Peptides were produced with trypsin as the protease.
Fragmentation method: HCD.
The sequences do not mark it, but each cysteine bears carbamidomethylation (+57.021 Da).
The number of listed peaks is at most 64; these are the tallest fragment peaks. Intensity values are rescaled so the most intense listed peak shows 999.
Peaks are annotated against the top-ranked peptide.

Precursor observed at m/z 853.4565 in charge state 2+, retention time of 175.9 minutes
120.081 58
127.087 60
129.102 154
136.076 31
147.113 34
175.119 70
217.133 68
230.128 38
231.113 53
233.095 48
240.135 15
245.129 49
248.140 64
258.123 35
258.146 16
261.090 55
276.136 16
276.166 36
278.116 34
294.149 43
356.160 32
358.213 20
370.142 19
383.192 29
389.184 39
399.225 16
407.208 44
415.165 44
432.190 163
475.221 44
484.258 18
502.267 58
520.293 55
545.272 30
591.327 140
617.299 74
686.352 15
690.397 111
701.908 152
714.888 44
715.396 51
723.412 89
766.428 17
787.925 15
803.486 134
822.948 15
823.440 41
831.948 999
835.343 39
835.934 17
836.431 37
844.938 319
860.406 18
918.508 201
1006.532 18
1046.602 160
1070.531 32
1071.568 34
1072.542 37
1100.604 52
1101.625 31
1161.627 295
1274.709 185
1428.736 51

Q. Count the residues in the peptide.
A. The peptide has 14 residues.

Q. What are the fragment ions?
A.
mz,ion
175.12,y1
276.17,y2
407.21,y3
520.29,y4
591.33,y5
690.40,y6
803.49,y7
918.51,y8
1046.60,y9
1161.63,y10
1274.71,y11
701.91,y12++
766.43,y13++
432.19,b3
545.27,b4
415.17,b3-NH3
844.94,prec-NH3++
233.10,int(MT)
240.14,int(EK-H2O)
258.15,int(EK)
399.23,int(DIVA)

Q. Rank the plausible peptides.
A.
- [Carbamyl]-MEKLDKDIVALMTR, 99%

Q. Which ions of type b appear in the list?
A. b3 and b4.

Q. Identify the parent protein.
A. DNA topoisomerase 2-beta (TOP2B, Q02880), residues 249 to 262.

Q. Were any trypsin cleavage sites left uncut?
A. 2 skipped, after K3 and K6.

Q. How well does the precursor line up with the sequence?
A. Expected m/z 853.4524; deviation +4.8 ppm.